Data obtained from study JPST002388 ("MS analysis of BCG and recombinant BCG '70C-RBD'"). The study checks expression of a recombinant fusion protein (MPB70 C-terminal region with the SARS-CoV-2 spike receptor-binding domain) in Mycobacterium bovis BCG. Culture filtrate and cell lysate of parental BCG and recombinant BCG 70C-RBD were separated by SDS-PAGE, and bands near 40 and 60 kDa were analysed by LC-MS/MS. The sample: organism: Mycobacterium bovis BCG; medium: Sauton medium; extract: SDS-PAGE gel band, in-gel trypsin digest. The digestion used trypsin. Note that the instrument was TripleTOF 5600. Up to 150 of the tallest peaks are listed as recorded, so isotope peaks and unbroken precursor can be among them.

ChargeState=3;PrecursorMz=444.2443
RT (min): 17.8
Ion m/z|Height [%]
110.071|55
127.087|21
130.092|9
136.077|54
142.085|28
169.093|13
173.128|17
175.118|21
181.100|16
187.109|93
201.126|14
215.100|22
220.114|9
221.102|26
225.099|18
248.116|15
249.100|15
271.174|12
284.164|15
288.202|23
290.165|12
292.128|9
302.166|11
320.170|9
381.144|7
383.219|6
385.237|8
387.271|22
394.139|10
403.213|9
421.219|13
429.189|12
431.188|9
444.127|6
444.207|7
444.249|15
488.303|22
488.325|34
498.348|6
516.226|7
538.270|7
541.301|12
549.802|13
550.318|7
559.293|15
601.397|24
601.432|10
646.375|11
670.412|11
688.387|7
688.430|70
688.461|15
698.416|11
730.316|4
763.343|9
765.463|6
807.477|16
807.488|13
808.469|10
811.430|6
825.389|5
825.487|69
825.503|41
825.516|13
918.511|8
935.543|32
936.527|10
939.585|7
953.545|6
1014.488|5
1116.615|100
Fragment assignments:
110.071 → H immonium
136.077 → Y immonium
175.118 → y1
187.109 → a2
215.100 → b2
271.174 → y2-NH3
288.202 → y2
292.128 → internal YQ
387.271 → y3
429.189 → internal YQH
488.325 → y4
549.802 → y9-H2O++
601.397 → y5
670.412 → y6-H2O
688.430 → y6
730.316 → b6
807.488 → y7-H2O
808.469 → y7-NH3
825.389 → b7-H2O
825.487 → y7
935.543 → y8-H2O
936.527 → y8-NH3
953.545 → y8
1116.615 → y9
Proposed peptide: DVYQHSLTVLR
Match confidence: 90%
Other candidates: none found
Theoretical neutral mass: 1329.7041 Da
Mass error: +5.2 ppm
Cleavages seen: 9 of 10
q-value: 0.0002
Stretches of unproven order: D1-V2